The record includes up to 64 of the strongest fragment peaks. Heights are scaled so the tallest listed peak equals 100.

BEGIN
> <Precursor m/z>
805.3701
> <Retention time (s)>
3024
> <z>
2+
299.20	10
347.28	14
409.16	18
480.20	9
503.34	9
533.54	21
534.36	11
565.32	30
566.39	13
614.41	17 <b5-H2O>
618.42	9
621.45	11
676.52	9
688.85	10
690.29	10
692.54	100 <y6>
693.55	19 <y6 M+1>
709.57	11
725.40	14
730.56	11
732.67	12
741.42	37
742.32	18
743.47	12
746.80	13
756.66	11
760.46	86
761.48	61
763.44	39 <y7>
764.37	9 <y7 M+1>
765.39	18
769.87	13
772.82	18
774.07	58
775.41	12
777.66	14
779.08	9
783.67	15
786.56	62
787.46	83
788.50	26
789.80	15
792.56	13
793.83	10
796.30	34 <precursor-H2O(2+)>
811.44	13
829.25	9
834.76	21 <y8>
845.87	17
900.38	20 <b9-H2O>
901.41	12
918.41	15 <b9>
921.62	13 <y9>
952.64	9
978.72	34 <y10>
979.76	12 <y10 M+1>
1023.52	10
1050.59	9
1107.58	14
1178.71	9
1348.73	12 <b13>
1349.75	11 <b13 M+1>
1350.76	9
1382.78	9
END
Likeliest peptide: EC[Propionamide]EQAGSAAPSVFSR, very high, 99%
Mods: propionamide on C2
Formula: C66H104N20O25S
Precursor error: +3.4 ppm
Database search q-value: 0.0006
Taxon: Homo sapiens
Observed mass: 1608.726 Da
Order not fixed by the main ion series: E1-A5, P10-F13, S14-R15

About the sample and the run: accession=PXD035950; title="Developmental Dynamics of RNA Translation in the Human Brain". Sample source (organism): Homo sapiens. Proteins were subjected to digestion with trypsin. Data were collected with CID fragmentation on LTQ Orbitrap Velos. MS2 resolution: low (0.5 m/z tolerance).